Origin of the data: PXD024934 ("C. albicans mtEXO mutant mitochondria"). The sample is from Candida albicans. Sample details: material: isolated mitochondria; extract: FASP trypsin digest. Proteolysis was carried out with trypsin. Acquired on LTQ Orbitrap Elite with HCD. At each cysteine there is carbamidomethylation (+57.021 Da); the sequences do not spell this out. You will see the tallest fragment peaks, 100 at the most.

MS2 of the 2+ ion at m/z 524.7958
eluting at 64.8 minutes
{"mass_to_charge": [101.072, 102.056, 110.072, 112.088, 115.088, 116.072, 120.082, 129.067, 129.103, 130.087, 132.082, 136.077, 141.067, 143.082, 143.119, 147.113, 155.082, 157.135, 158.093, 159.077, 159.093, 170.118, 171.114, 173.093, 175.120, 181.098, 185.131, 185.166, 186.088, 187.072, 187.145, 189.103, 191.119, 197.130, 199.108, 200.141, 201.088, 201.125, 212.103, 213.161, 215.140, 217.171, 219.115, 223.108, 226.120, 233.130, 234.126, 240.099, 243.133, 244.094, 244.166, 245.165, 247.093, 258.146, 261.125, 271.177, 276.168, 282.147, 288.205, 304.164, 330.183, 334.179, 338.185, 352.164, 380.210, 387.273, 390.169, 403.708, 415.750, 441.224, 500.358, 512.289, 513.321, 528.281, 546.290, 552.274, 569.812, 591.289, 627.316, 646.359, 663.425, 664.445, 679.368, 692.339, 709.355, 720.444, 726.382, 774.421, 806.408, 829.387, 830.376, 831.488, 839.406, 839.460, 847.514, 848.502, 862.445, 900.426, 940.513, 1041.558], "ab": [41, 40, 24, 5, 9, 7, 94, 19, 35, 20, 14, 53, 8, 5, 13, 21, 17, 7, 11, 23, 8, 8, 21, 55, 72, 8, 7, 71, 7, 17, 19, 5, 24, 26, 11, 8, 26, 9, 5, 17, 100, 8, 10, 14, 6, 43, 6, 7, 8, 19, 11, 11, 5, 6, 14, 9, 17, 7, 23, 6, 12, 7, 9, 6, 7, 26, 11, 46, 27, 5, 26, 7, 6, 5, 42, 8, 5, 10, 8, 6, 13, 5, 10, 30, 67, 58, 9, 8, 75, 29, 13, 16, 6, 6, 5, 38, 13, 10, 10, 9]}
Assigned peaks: 101.07 -> Q immonium, 102.06 -> E immonium, 112.09 -> R-NH3 immonium, 136.08 -> Y immonium, 158.09 -> y1-NH3, 173.09 -> a2, 175.12 -> y1, 201.09 -> b2, 271.18 -> y2-NH3, 288.21 -> y2, 334.18 -> int. GYL, 387.27 -> y3, 500.36 -> y4, 663.43 -> y5, 720.44 -> y6, 848.50 -> y7
Plausible peptides: {"AEQGYLVIR": "99%"}
Molecular formula: C47H77N13O14
Precursor error: +5.5 ppm
Share of listed intensity explained: 26%
Cleavages seen: 7 of 8
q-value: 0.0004
Source protein: Emp24p (EMP24, Q59V63)
Neutral mass: 1047.577 Da